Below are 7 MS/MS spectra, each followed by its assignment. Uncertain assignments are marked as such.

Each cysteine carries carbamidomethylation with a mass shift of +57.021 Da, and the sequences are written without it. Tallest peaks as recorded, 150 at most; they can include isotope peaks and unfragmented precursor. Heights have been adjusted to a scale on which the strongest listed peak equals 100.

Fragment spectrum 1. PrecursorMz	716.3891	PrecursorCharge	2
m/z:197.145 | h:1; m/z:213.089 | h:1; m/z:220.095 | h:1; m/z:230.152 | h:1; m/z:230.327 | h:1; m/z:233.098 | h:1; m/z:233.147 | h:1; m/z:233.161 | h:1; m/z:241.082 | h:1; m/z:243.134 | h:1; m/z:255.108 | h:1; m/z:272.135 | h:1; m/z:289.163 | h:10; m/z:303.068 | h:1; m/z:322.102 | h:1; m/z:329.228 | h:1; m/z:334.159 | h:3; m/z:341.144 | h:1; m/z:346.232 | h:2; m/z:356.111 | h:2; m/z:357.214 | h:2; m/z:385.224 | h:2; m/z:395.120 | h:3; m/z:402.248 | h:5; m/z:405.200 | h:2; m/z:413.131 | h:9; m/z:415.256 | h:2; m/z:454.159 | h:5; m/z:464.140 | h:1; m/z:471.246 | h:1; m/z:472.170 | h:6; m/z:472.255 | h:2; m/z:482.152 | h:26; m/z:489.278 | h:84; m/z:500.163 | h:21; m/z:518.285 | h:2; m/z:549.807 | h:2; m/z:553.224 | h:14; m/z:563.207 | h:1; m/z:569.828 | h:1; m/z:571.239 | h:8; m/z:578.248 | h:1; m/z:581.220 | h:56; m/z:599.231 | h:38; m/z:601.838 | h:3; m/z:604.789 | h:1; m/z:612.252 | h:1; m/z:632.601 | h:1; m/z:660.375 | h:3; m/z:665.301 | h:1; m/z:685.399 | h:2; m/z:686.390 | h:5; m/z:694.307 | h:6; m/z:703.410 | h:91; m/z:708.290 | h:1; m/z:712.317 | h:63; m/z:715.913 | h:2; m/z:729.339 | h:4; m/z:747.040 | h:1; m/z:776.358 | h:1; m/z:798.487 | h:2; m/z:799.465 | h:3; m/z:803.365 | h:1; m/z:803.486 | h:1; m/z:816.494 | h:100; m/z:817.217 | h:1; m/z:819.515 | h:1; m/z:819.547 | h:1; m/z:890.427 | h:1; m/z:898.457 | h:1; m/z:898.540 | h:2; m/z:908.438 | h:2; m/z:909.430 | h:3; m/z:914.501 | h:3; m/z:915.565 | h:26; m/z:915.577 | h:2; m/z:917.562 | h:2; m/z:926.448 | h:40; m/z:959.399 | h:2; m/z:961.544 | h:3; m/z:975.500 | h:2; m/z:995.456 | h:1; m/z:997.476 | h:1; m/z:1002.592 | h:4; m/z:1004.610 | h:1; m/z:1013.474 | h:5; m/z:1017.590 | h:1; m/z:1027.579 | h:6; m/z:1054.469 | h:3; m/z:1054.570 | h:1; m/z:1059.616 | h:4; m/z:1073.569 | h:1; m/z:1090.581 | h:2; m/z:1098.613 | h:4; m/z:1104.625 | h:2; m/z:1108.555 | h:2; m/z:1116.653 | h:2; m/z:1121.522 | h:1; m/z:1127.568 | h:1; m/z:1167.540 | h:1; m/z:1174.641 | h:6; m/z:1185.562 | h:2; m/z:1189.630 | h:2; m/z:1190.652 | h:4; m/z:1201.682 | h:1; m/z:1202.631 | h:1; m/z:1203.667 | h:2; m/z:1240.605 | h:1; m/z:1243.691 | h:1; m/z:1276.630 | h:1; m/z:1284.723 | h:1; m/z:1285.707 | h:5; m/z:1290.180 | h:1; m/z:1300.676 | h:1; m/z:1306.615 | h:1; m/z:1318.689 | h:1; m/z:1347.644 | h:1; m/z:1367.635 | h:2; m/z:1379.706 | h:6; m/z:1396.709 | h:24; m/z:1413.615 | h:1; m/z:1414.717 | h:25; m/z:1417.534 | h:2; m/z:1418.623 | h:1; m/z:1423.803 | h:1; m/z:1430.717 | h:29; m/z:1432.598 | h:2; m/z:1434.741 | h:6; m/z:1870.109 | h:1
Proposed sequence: no confident match

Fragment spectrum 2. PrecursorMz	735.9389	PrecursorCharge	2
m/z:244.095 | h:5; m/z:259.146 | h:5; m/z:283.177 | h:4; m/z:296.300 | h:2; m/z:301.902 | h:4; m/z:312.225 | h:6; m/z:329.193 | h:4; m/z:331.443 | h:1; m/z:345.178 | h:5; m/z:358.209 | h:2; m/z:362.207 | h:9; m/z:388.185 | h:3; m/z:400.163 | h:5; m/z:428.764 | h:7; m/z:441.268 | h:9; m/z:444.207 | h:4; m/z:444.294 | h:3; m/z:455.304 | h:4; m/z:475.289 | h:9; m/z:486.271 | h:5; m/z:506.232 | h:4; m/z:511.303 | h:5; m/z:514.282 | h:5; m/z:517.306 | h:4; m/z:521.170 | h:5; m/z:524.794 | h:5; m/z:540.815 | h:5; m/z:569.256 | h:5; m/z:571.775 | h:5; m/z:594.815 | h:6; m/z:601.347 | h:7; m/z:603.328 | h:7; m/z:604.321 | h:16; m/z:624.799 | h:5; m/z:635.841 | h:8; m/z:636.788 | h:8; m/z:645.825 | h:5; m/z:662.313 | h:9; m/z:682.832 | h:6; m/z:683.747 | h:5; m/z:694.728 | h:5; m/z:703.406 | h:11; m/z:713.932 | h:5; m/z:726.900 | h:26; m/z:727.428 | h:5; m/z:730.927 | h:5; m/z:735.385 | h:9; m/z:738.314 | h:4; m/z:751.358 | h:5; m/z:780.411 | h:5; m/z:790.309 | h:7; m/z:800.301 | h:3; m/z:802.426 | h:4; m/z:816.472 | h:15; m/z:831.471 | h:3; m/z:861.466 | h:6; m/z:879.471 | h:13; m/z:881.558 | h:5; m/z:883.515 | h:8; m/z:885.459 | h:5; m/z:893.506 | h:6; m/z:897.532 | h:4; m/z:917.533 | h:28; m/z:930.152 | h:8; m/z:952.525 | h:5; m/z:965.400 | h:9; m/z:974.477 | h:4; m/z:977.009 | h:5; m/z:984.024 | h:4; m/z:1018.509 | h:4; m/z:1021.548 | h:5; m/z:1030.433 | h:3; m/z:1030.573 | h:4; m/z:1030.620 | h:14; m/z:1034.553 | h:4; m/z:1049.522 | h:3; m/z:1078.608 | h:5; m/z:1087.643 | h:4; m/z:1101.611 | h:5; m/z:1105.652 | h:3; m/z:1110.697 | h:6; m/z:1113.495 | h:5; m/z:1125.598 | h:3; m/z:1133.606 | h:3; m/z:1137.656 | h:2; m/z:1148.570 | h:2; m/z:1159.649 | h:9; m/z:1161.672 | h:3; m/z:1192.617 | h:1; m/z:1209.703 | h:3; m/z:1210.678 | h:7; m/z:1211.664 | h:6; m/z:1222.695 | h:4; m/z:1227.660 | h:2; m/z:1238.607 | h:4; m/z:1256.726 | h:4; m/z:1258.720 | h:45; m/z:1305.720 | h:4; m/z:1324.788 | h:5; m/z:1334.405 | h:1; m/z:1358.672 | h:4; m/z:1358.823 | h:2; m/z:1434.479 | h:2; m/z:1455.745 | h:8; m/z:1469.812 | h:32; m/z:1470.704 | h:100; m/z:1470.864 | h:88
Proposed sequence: LVVELK[hydroxyisobutyryl]DIISQK, 90%
Organism: Mus musculus
Explained peaks: y3 = 362.207 | y4 = 475.289 | y6 = 703.406 | y7 = 917.533 | y8 = 1030.620 | y9 = 1159.649 | y10 = 1258.720 | b3 = 312.225 | b4 = 441.268 | b7 = 883.515 | b11 = 1324.788 | y3-17 = 345.178 | precursor-17^2+ = 727.428

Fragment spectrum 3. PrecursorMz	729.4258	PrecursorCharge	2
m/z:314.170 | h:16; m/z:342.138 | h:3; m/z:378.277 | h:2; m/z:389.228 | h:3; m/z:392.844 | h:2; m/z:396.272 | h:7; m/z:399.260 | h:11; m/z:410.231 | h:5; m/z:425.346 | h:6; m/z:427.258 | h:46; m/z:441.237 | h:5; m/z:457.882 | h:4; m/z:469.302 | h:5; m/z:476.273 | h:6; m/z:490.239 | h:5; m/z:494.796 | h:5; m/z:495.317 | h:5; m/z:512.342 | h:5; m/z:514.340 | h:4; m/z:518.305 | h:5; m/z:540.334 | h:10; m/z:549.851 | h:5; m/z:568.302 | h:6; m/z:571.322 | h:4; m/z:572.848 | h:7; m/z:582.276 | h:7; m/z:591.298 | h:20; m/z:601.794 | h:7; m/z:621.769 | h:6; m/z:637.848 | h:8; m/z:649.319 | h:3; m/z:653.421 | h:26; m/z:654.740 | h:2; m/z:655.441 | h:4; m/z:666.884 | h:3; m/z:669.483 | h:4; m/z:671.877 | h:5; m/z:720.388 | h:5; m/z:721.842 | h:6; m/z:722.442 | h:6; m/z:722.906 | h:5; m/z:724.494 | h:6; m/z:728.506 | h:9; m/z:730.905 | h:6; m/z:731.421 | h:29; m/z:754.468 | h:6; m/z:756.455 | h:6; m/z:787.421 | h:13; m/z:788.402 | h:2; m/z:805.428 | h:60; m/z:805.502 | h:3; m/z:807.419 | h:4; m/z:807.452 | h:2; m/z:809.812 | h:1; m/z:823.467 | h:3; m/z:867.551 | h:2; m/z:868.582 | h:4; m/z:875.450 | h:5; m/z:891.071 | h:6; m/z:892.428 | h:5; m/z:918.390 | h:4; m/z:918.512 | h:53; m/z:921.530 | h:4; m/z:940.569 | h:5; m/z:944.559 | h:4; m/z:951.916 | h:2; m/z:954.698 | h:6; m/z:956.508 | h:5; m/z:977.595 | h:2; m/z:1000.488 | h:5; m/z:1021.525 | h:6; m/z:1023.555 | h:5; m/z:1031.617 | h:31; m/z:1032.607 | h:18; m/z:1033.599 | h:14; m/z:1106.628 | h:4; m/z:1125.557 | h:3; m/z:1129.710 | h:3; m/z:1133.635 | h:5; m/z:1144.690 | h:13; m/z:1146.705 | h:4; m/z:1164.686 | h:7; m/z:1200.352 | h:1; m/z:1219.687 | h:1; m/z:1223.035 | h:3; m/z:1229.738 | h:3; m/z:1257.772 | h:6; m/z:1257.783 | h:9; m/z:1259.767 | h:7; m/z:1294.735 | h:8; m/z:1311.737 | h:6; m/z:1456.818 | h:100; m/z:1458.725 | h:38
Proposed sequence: AELILLK[hydroxyisobutyryl]DSLEK, 90%
Organism: Mus musculus
Explained peaks: y4 = 476.273 | y5 = 591.298 | y6 = 805.428 | y7 = 918.512 | y8 = 1031.617 | y9 = 1144.690 | y9^2+ = 572.848 | y10 = 1257.772 | b3 = 314.170 | b4 = 427.258 | b5 = 540.334 | b6 = 653.421 | b7 = 867.551 | b11 = 1311.737 | y6-18 = 787.421 | y6-17 = 788.402 | b10-18 = 1164.686 | b11-17 = 1294.735 | a4 = 399.260 | a5 = 512.342 | int ELIL = 469.302

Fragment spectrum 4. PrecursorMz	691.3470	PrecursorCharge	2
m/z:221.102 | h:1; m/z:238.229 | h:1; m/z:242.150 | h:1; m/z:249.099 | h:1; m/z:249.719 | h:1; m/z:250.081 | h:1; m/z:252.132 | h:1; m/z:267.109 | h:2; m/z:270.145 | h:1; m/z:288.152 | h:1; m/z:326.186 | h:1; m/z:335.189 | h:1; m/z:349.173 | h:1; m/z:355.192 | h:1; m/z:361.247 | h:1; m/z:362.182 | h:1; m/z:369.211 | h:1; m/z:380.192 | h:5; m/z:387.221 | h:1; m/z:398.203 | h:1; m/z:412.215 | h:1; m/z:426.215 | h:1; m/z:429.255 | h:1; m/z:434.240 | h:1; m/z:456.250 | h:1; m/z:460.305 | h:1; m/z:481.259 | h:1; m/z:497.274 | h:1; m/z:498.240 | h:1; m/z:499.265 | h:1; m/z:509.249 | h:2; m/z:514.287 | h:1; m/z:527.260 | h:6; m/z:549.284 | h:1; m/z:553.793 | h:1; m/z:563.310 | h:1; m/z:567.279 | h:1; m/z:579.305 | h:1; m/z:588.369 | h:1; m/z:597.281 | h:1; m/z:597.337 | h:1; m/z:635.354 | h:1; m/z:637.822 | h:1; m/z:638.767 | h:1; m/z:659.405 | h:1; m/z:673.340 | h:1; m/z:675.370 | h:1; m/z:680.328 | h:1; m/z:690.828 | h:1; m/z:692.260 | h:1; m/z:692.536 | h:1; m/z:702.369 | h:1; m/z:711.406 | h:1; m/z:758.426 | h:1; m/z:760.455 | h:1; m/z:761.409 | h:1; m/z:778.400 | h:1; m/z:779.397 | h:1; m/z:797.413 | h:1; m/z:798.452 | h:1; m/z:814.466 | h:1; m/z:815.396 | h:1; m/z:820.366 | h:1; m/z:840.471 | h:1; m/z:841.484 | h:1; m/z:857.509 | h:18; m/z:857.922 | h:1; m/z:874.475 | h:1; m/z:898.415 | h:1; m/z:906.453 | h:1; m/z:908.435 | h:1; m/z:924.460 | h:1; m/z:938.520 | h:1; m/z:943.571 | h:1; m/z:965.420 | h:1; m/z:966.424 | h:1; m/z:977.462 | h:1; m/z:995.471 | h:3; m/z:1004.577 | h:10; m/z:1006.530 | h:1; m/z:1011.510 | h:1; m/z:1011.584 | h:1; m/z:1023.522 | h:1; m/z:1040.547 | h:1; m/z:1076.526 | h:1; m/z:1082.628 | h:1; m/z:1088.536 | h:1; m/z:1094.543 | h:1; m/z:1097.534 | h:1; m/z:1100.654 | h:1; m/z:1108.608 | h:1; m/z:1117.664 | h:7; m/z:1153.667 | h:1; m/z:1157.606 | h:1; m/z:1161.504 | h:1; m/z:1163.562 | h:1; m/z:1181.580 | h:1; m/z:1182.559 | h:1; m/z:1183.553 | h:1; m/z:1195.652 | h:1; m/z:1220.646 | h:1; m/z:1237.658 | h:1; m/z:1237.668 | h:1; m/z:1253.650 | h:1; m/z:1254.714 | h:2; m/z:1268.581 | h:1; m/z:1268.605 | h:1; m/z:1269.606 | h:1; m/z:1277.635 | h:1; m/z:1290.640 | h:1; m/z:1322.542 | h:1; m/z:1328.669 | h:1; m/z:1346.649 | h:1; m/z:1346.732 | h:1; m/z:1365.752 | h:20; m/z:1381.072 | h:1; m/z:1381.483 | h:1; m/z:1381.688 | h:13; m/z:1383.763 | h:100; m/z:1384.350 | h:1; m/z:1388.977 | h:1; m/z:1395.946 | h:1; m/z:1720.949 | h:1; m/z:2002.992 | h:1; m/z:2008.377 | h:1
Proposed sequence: ISSVSEVMK[Lactyl]DSK, 30%; or ISSVSEVMKDSK[Lactyl], 5%
Too few site-determining ions to place the modification firmly.
Explained peaks for the leading candidate: y3 = 349.173 | y4 = 549.284 | y5 = 680.328 | y6 = 779.397 | y7 = 908.435 | y8 = 995.471 | y8^2+ = 498.240 | y9 = 1094.543 | y10 = 1181.580 | y11 = 1268.605 | b3 = 288.152 | b4 = 387.221 | b7 = 702.369 | y8-18 = 977.462 | y9-18 = 1076.526 | y10-18 = 1163.562 | b3-18 = 270.145 | b4-18 = 369.211 | b5-18 = 456.250 | b8-18 = 815.396 | precursor = 1381.688 | y11 13C = 1269.606

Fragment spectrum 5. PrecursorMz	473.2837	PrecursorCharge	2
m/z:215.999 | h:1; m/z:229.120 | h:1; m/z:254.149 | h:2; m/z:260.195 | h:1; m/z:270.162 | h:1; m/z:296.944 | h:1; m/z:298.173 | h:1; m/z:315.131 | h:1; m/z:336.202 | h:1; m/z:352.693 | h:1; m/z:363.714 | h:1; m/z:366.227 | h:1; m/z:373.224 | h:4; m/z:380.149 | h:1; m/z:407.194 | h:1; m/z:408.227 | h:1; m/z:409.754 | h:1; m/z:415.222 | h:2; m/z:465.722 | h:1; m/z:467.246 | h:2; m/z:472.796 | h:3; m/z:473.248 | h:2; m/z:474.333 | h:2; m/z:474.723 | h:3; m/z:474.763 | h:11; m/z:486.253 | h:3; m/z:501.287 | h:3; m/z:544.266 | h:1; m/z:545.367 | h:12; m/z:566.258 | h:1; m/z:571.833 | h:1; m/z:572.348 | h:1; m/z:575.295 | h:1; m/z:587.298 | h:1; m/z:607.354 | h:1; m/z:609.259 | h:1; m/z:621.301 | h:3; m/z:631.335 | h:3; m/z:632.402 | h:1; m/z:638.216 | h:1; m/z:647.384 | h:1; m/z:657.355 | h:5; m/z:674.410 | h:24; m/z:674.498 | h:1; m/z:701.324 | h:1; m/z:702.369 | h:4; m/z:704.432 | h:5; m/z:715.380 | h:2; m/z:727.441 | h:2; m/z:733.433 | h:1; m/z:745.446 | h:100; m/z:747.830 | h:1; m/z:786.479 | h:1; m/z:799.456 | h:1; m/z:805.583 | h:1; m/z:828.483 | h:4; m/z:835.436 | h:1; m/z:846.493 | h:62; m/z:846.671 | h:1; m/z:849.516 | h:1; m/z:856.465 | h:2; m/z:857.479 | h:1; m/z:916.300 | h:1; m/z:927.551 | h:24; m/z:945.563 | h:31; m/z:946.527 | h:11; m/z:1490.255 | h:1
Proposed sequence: VTAEAK[hydroxyisobutyryl]IK, 90%
Explained peaks: y2 = 260.195 | y4 = 545.367 | y5 = 674.410 | y6 = 745.446 | y6^2+ = 373.224 | y7 = 846.493 | b7 = 799.456 | y6-18 = 727.441 | y7-18 = 828.483 | b3-18 = 254.149 | precursor = 945.563 | int EAK[hydroxyisobutyryl] = 415.222 | int AEAK[hydroxyisobutyryl] = 486.253

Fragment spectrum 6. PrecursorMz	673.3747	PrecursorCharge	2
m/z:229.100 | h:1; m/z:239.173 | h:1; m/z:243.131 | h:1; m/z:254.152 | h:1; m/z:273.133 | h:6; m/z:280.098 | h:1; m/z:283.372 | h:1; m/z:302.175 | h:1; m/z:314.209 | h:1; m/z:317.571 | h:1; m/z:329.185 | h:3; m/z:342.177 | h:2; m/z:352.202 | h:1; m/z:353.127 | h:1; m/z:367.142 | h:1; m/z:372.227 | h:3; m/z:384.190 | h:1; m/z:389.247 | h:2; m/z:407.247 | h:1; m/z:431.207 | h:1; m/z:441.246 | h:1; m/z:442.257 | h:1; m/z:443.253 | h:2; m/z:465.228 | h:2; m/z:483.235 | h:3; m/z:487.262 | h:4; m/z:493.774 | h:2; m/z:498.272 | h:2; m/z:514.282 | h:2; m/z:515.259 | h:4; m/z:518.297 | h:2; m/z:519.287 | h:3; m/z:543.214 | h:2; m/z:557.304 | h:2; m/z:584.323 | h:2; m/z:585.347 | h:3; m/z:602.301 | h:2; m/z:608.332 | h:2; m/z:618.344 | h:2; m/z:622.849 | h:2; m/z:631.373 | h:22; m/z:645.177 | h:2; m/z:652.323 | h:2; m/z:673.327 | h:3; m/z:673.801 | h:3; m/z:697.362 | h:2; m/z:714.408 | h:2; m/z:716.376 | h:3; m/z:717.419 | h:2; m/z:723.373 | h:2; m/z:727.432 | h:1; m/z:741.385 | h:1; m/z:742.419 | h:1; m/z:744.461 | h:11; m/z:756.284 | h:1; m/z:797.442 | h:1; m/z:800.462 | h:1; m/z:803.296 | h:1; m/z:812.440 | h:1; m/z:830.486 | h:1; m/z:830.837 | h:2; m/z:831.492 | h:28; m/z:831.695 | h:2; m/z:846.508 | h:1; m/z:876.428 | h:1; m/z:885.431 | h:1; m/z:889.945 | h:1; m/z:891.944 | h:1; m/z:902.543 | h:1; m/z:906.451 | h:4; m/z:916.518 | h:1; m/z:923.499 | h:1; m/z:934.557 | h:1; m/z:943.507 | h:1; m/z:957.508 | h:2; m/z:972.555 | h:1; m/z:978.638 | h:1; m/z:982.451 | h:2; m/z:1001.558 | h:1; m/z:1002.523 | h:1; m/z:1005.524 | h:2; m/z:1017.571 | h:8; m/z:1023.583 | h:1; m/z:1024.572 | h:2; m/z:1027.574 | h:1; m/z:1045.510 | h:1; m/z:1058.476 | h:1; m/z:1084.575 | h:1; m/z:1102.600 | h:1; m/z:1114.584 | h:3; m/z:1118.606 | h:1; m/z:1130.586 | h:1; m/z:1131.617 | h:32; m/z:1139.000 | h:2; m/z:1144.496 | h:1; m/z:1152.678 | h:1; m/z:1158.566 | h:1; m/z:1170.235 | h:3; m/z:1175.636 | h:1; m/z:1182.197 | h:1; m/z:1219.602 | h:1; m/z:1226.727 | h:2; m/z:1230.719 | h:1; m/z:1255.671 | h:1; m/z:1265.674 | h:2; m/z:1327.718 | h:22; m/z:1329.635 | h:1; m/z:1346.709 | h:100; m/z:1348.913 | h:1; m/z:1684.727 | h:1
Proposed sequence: TINWSLLEK[hydroxyisobutyryl]R, 90%
Organism: Mus musculus
Explained peaks: y2 = 389.247 | y3 = 518.297 | y4 = 631.373 | y5 = 744.461 | y6 = 831.492 | y7 = 1017.571 | y8 = 1131.617 | y9^2+ = 622.849 | b3 = 329.185 | b4 = 515.259 | b5 = 602.301 | b8 = 957.508 | y2-17 = 372.227 | y5-17 = 727.432 | y6-18^2+ = 407.247 | y8-17 = 1114.584 | y8-18^2+ = 557.304 | b6-18 = 697.362 | a4 = 487.262 | int SLL = 314.209

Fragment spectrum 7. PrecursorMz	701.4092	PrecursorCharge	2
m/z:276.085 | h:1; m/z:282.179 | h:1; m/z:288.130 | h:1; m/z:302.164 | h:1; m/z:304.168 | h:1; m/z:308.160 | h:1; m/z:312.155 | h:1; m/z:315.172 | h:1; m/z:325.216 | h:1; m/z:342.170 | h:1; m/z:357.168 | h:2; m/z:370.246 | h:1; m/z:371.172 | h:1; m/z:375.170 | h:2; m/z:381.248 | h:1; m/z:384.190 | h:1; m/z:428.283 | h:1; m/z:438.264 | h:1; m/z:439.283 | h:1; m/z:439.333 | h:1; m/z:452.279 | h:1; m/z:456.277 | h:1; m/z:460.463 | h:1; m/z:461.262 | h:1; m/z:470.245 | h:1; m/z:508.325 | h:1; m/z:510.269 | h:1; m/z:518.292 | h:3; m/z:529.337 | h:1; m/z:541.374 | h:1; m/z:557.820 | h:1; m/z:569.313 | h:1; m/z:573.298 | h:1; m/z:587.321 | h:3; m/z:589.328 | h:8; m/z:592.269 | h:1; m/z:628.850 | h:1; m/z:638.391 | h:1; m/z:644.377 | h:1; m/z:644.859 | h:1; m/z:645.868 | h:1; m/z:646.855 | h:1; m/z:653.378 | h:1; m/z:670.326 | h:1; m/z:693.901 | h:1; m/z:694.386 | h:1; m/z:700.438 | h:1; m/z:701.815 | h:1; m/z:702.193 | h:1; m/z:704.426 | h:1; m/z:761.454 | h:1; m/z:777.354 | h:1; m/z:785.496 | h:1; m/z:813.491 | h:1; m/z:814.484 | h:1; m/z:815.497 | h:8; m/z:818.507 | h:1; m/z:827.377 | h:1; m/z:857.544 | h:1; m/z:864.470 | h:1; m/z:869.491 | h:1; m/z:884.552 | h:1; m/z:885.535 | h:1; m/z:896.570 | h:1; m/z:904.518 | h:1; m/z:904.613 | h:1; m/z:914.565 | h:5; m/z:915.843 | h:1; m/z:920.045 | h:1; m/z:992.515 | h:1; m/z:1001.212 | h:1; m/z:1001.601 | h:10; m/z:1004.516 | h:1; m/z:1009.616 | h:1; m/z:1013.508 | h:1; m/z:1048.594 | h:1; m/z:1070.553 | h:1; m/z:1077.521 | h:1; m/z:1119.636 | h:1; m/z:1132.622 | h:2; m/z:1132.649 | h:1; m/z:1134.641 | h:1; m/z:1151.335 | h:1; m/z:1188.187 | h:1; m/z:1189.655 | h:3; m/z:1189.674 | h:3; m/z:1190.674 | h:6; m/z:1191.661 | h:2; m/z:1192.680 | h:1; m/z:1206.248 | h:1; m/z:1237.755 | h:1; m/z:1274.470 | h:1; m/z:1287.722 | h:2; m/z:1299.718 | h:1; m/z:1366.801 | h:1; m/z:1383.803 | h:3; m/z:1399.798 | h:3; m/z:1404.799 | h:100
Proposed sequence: LVGMSVLLAK[hydroxyisobutyryl]ER, 90%
Organism: Mus musculus
Explained peaks: y3 = 518.292 | y4 = 589.328 | y6 = 815.497 | y7 = 914.565 | y8 = 1001.601 | y10 = 1189.655 | b6 = 587.321 | b8 = 813.491 | y9-18^2+ = 557.820 | b5-18 = 470.245 | b6-18 = 569.313 | a8 = 785.496 | int VGMS = 375.170

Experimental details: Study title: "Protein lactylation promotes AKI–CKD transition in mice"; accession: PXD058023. The sample under study is from Mus musculus. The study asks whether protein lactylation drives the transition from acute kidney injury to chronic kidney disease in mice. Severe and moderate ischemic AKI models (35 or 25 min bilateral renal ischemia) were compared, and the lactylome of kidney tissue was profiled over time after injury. The sample was digested using trypsin. Instrument | timsTOF Pro. Where isotope peaks gave a fragment's charge, it was converted to its singly charged m/z.